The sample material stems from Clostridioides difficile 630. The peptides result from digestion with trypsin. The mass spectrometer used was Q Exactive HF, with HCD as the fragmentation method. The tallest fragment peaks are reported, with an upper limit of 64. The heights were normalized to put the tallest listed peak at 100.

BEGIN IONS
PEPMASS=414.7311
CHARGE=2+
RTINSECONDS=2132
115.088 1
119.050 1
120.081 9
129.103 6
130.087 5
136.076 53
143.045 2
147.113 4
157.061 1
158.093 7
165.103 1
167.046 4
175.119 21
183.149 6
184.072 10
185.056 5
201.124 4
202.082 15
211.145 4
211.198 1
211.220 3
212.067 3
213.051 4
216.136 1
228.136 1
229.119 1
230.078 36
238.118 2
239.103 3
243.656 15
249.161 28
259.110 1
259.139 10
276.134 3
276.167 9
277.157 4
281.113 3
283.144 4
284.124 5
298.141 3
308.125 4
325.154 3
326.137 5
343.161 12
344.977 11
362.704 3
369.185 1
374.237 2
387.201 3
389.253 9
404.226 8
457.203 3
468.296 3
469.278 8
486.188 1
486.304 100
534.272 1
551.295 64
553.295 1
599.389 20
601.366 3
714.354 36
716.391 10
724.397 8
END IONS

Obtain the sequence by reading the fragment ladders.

The neutral mass is 827.448 Da for the 2+ precursor at m/z 414.7311.

From the C-terminus, the y series, with water plus one proton (19.018) as its origin:
y1 175.119: +156.101 = R
y2 276.167: +101.048 = T
y3 389.253: +113.086 = L/I
y4 486.304: +97.051 = P
y5 599.389: +113.085 = L/I
MH+ - last y ion: 229.07 = perhaps D + N (order unknown)

b ladder (N-terminus first), start = proton (1.007):
b2 230.078: +229.071 = perhaps D + N (order unknown)
b3 343.161: +113.083 = L/I
b5 553.295: +210.134 = perhaps L/I + P (order unknown)
The gap from the last b ion to the whole peptide (MH+, less water) is 257.15, which corresponds to perhaps E + K, or R + T (order unknown)

Combined: <229.071>LPLTR. These steps give only the mass of each gap. Leu and Ile weigh the same, so both are written L.

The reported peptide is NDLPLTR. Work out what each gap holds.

ND weighs 229.070, for the gap of 229.071.
The whole peptide comes to 827.450 Da, against 827.448 measured.

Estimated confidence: very strong
Marked peaks: [(175.119, "y1"), (276.167, "y2"), (389.253, "y3"), (486.304, "y4"), (243.656, "y4²⁺"), (599.389, "y5"), (230.078, "b2"), (343.161, "b3"), (553.295, "b5"), (158.093, "y1-NH3"), (259.139, "y2-NH3"), (468.296, "y4-H2O"), (469.278, "y4-NH3"), (212.067, "b2-H2O"), (213.051, "b2-NH3"), (325.154, "b3-H2O"), (326.137, "b3-NH3"), (202.082, "a2"), (183.149, "internal-LP-CO"), (201.124, "internal-DL-CO"), (211.145, "internal-LP"), (229.119, "internal-DL")]